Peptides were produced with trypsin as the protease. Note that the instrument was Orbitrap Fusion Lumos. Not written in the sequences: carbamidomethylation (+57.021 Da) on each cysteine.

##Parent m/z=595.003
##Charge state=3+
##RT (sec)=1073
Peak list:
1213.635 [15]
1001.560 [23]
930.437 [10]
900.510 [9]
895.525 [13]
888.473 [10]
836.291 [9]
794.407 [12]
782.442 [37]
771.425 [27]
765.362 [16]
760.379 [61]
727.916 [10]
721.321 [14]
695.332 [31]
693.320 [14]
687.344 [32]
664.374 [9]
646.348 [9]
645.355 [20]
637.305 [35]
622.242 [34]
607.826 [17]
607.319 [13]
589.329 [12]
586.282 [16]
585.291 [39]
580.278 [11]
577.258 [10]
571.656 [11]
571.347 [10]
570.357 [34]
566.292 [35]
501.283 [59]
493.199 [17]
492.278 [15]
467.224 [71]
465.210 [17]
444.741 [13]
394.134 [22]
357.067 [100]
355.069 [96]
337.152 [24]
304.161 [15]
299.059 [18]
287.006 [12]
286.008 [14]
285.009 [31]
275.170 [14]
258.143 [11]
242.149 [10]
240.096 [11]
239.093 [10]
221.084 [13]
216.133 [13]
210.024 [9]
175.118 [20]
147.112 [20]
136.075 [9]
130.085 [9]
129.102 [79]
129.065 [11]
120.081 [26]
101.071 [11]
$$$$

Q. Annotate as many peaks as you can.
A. y1 +K (147.112), y2 +Q (275.170), y6 (645.355), y7 +D (760.379), y8 +K (888.473), y8++ (444.741), y9 +L (1001.560), y9++ (501.283), y11 +PD (1213.635), y11++ (607.319), y13++ +KL (727.916), y14++ +S (771.425), b2 +AG (129.065), b3 +L (242.149), b6 +SKL (570.357), b8 +PD (782.442), b9 +L (895.525), y1-H2O (129.102), y1-NH3 (130.085), y2-NH3 (258.143), y9-H2O++ (492.278), a2 (101.071), parent-NH3+++ (589.329), y11++ 13C (607.826)

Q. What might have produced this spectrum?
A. AGLSKLPDLKDAEAVQK
ID confidence: high

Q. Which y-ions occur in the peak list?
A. y1, y2, y6, y7, y8, y9, y11, y13 and y14.

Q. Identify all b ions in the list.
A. b2, b3, b6, b8 and b9.